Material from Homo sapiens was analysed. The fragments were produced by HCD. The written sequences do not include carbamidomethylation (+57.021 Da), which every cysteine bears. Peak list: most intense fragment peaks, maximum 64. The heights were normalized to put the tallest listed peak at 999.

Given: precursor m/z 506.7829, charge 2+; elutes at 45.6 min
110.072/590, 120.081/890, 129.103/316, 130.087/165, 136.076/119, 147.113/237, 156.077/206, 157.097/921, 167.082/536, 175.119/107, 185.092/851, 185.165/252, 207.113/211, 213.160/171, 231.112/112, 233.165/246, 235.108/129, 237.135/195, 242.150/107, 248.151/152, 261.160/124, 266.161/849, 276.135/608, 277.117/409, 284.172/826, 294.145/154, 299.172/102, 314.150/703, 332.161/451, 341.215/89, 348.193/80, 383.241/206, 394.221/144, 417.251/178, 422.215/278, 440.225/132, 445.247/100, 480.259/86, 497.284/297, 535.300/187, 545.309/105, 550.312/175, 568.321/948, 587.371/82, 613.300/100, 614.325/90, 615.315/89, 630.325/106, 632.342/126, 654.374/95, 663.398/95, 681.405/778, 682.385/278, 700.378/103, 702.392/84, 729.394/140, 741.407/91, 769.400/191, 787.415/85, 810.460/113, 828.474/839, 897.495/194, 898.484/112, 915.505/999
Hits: {"PSFLANVHK": "almost certain, 99%"}
Calculated mass: 1011.5502 Da
Share of listed intensity explained: 74%
Bonds covered: 8 of 8
From protein: N-acetylgalactosamine kinase (GALK2, Q01415)
Location: 418-426
Taxon: Homo sapiens
Neutral mass: 1011.551 Da
Order not shown by the fragments: none
Assignments:
mz,ion
110.072,H immonium
120.081,F immonium
129.103,y1-H2O
130.087,y1-NH3
147.113,y1
157.097,a2
167.082,b2-H2O
185.092,b2
207.113,int. SF-CO
233.165,int. FL-CO
235.108,int. SF
237.135,int. VH
261.160,int. FL
266.161,y2-H2O
284.172,y2
299.172,int. LAN
314.150,b3-H2O
332.161,b3
348.193,int. SFL
383.241,y3
417.251,a4
422.215,int. ANVH
445.247,b4
480.259,y4-NH3
497.284,y4
568.321,y5
613.300,b6-NH3
630.325,b6
681.405,y6
729.394,b7
828.474,y7
897.495,y8-H2O
898.484,y8-NH3
915.505,y8